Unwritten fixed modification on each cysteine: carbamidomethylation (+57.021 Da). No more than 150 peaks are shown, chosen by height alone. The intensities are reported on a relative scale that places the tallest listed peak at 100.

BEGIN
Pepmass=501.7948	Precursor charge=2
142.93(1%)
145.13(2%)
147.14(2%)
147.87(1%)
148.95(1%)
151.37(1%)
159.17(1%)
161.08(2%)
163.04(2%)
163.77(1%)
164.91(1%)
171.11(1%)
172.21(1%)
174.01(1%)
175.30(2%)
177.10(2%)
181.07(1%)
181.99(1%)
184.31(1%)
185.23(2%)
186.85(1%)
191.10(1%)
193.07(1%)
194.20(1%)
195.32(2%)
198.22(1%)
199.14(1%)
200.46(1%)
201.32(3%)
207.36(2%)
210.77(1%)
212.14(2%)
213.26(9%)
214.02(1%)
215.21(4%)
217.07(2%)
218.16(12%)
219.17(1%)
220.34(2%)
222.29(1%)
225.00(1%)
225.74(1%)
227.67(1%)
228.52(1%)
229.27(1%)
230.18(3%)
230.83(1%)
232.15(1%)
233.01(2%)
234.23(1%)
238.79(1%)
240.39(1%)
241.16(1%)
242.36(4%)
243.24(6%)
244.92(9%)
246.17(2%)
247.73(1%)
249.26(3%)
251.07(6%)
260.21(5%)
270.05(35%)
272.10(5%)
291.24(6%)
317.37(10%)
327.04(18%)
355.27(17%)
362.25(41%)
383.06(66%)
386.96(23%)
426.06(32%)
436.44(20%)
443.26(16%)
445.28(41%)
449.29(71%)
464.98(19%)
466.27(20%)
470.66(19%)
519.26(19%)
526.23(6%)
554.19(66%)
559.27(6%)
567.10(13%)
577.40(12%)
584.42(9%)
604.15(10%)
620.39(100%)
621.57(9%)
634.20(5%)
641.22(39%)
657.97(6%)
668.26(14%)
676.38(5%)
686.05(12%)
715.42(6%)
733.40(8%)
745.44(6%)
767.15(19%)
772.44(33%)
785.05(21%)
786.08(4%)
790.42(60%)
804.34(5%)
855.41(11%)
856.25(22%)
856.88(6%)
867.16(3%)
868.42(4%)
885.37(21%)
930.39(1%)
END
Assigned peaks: y2 +AK at 218.16; y3 +V at 317.37; y5 +TT at 519.26; y5++ at 260.21; y6 +T at 620.39; y7 +L at 733.40; y8 +G at 790.42; y9++ +V at 445.28; b2 +(ac)-AV at 213.26; b3 +G at 270.05; b4 +L at 383.06; b7 +TTT at 686.05; b9 +VA at 856.25; y7-H2O at 715.42; b5-H2O at 466.27; b6-H2O at 567.10; b7-H2O at 668.26; a2 at 185.23; a4 at 355.27; y6 isotope at 621.57
Best match: (ac)-AVGLTTTVAK, probability 90%
Modified residues: acetylation on the N-terminus
Formula: C44H79N11O15
Error: -0.7 ppm
From protein: Putative TrmH family tRNA/rRNA methyltransferase YacO (yacO, Q06753)
Organism: Bacillus subtilis
Residues whose order the peaks leave open: none

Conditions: The sample is from Bacillus subtilis subsp. subtilis str. 168. Recorded for this sample: strain: 168; material: cells; medium: LB; extract: anti-FLAG affinity pull-down, in-gel tryptic digest. Enzymatic digestion was performed using trypsin. The measurements were made on Q Exactive Plus. MS2 resolution: low (0.5 m/z tolerance).